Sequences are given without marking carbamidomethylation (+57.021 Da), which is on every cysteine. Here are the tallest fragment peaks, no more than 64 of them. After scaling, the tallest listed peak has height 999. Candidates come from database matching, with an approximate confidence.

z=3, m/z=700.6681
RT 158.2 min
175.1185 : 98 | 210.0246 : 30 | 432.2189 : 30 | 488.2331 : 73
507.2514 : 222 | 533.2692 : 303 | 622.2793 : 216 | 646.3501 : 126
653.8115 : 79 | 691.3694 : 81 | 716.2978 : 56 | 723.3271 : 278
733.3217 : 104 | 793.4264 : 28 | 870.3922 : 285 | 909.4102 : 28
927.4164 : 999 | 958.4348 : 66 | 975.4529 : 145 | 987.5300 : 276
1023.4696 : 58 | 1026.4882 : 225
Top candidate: QFNQNTIEVVGFTDSTGSR (confident)
Modified residues: none
Calculated mass: 2098.9920 Da
Error: -4.5 ppm
Protein: OmpA/MotB domain-containing protein (yiaD, Q88PS5)
Residues: 142-160
Taxon: Pseudomonas putida
Observed mass: 2098.982 Da
Order not fixed by the main ion series: Q1-T6, I7-E8, S15-S18
Matched peaks:
175.1185 : 98 "y1" | 210.0246 : 30 "?" | 432.2189 : 30 "?" | 488.2331 : 73 "?"
507.2514 : 222 "y5" | 533.2692 : 303 "?" | 622.2793 : 216 "y6" | 646.3501 : 126 "?"
653.8115 : 79 "?" | 691.3694 : 81 "?" | 716.2978 : 56 "b6-NH3" | 723.3271 : 278 "y7"
733.3217 : 104 "b6" | 793.4264 : 28 "?" | 870.3922 : 285 "y8" | 909.4102 : 28 "y9-H2O"
927.4164 : 999 "y9" | 958.4348 : 66 "b8-NH3" | 975.4529 : 145 "b8" | 987.5300 : 276 "?"
1023.4696 : 58 "?" | 1026.4882 : 225 "y10"

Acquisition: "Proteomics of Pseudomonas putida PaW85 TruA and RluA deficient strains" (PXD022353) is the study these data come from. Organism(s): Pseudomonas putida KT2440. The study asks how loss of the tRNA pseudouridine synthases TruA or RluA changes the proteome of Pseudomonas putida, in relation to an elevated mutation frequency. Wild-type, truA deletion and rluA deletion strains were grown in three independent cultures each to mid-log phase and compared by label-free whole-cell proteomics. Experimental condition: strain: PaW85 (KT2440 isogenic); material: whole cells; genotype: rluA deletion; medium: M9 glucose + casamino acids; time: mid-log phase. Peptides were produced with trypsin as the protease. Spectra from LTQ Orbitrap XL.